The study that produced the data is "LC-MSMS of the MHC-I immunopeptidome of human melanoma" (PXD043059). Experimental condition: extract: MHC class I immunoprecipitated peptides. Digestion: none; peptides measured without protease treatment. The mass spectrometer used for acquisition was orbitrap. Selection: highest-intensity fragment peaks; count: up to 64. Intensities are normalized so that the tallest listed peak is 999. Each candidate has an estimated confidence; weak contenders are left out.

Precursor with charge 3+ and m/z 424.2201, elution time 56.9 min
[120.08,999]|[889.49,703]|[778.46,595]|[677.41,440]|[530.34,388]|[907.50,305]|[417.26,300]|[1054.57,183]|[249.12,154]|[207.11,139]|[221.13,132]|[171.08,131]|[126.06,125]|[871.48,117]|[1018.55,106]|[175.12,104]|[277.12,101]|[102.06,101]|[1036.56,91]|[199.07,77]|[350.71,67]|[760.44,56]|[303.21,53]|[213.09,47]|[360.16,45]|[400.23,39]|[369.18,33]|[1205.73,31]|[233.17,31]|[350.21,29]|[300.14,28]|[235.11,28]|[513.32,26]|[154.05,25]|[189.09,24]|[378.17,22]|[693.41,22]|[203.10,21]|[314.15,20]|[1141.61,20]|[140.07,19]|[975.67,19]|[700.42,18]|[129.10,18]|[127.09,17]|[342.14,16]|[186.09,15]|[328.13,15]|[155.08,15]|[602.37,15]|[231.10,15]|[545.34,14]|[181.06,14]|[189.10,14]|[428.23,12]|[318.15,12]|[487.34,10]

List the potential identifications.
* ESFETFINKR [99%]

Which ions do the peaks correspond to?
102.06 (a1); 120.08 (immonium F); 175.12 (y1); 189.09 (a2); 199.07 (b2-H2O); 207.11 (internal SF-CO); 221.13 (internal TF-CO); 235.11 (internal SF); 249.12 (internal TF); 277.12 (internal FE); 303.21 (y2); 360.16 (internal FET-H2O); 378.17 (internal FET); 400.23 (y3-NH3); 417.26 (y3); 513.32 (y4-NH3); 530.34 (y4); 677.41 (y5); 778.46 (y6); 889.49 (y7-H2O); 907.50 (y7); 1036.56 (y8-H2O); 1054.57 (y8); 1141.61 (y9)

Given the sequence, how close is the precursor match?
theoretical_mz=424.2191; error=+2.5 ppm.

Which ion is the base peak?
The m/z 120.08 peak is immonium F, meaning the immonium ion of phenylalanine.